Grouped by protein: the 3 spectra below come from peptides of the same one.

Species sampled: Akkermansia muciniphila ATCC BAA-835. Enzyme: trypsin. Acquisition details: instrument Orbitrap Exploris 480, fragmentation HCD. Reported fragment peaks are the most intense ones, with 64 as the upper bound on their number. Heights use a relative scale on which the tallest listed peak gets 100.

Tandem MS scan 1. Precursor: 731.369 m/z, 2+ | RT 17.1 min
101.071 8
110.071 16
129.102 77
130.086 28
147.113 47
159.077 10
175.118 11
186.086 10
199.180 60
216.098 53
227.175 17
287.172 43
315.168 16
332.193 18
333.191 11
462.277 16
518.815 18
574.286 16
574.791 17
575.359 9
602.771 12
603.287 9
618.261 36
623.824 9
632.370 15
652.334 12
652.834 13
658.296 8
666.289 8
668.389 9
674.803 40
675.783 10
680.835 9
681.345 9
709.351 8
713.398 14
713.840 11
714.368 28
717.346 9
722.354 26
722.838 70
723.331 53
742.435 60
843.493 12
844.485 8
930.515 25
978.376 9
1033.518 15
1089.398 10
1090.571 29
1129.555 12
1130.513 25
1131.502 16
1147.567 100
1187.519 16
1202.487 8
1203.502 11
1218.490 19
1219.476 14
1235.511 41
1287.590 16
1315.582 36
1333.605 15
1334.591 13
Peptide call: TGGVGGCSTPGRVWK - 99%
Annotation:
129.102: y1-18
130.086: y1-17
147.113: y1
159.077: b2
216.098: b3
287.172: a4
315.168: b4
333.191: y2
574.286: y11^2
574.791: y11^2 13C
623.824: y12^2
652.334: y13^2
652.834: y13^2 13C
680.835: y14^2
722.354: precursor-18^2
742.435: y6
843.493: y7
930.515: y8
1033.518: y9
1129.555: b13
1147.567: y11

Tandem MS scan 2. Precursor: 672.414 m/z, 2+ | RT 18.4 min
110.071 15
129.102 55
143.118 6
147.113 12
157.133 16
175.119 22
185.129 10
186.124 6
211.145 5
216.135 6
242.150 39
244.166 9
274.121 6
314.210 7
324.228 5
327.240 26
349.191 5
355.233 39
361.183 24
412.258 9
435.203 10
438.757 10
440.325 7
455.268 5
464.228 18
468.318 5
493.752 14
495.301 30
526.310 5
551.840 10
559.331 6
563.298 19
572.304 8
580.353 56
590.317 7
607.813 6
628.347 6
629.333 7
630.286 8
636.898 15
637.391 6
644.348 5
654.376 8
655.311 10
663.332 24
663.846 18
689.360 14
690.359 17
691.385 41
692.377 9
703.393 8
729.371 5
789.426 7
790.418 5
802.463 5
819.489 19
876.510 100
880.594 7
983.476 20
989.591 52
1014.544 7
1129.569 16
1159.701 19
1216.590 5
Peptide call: ALGLIGKKVGMTR - 99%
Annotation:
157.133: a2
175.119: y1
185.129: b2
186.124: internal-GK
242.150: b3
327.240: a4
355.233: b4
438.757: y8^2
440.325: a5
464.228: y4
468.318: b5
495.301: y9^2
551.840: y10^2
563.298: y5
580.353: y11^2
636.898: y12^2
691.385: y6
802.463: y7-17
819.489: y7
876.510: y8
880.594: b9
989.591: y9
1159.701: y11

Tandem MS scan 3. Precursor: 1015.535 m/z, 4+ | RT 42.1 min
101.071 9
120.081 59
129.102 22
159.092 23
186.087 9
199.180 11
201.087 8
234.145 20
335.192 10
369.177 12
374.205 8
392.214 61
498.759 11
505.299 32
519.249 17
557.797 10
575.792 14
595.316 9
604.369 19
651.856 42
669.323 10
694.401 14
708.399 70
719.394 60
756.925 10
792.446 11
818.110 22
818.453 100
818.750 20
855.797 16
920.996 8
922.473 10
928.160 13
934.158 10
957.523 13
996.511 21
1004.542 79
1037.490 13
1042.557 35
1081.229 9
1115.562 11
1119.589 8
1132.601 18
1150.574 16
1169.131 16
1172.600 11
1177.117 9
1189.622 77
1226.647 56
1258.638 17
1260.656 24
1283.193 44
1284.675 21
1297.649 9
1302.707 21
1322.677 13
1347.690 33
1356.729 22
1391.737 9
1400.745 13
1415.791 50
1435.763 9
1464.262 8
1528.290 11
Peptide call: LLKEFRVEASELPAEGAKDPGVDLFSAGQWVDVIGTSK - 99%
Annotation:
101.071: immonium Q
120.081: immonium F
129.102: y1-18
159.092: y3-18^2
186.087: internal-GQ
199.180: a2
201.087: internal-EA
234.145: y2
335.192: y3
369.177: internal-DPGV
374.205: y4-18
392.214: y4
505.299: y5
557.797: y10-18^2
595.316: y11^2
604.369: y6
651.856: b11^2
708.399: b12^2
719.394: y7
756.925: b13^2
792.446: b14^2
855.797: b24^3
920.996: b17^2
1004.542: y9
1042.557: b19^2
1081.229: b30^3
1115.562: y10-17
1119.589: b21^2
1132.601: y10
1169.131: b22^2
1172.600: y11-17
1189.622: y11
1226.647: b23^2
1260.656: y12
1283.193: b24^2
1302.707: b11
1322.677: y26^2
1347.690: y13
1356.729: b25^2
1415.791: b12
1435.763: b27^2
1464.262: b28^2
1528.290: b29^2

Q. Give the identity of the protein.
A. Large ribosomal subunit protein uL3 (rplC, B2UMU0).

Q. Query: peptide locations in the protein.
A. ALGLIGKKVGMTR (2-14), LLKEFRVEASELPAEGAKDPGVDLFSAGQWVDVIGTSK (80-117), TGGVGGCSTPGRVWK (145-159).

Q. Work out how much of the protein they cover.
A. 66 out of 211 residues (31%).